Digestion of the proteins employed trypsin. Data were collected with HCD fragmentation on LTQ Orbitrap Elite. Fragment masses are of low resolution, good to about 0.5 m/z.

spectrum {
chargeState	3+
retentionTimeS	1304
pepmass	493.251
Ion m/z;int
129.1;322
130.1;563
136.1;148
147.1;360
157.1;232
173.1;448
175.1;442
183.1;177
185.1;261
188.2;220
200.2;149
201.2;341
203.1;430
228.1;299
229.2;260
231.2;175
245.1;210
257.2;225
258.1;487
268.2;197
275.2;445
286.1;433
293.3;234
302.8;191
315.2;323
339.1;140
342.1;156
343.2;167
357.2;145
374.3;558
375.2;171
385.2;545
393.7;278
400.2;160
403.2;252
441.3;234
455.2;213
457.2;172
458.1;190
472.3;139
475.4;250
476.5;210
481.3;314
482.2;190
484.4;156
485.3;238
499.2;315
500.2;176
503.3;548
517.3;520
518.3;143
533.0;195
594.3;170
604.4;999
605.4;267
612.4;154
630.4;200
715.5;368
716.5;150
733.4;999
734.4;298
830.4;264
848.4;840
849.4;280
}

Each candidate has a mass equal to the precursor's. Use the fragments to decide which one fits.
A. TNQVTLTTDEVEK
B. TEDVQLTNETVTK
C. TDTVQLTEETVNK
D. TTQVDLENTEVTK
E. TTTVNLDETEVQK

E
A count of matched b and y ions gives 4 for A, 3 for B, 2 for C, 3 for D and 13 for E.

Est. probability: 99%
Annotation: 129.1 y1-H2O | 147.1 y1 | 175.1 a2 | 185.1 b2-H2O | 203.1 b2 | 257.2 y2-H2O | 275.2 y2 | 286.1 b3-H2O | 302.8 y5++ | 357.2 y3-NH3 | 374.3 y3 | 375.2 y3 isotope | 385.2 b4-H2O | 403.2 b4 | 481.3 y8++ | 485.3 y4-H2O | 499.2 b5-H2O | 503.3 y4 | 517.3 b5 | 518.3 b5 isotope | 604.4 y5 | 605.4 y5 isotope | 630.4 b6 | 733.4 y6 | 734.4 y6 isotope | 848.4 y7 | 849.4 y7 isotope